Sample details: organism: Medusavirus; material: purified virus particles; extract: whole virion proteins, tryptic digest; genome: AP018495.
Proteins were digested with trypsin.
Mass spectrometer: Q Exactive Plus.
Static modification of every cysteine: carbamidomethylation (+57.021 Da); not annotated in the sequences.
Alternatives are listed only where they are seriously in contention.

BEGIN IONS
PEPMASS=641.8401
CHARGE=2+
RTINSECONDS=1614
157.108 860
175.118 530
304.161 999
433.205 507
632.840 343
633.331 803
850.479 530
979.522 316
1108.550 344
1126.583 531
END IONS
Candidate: RPPITIGDEER, highly likely
PTMs: none | Formula: C54H91N17O19 | Calculated monoisotopic mass: 1281.6677 Da | Intensity explained: 100% | Residues the ladder does not order: P2-D8
Fragment matches: y1-H2O (157.108) | y1 (175.118) | y2 (304.161) | y3 (433.205) | precursor-H2O 2+ (632.840) | precursor-NH3 2+ (633.331) | b8 (850.479) | b9 (979.522) | b10 (1108.550) | y10 (1126.583)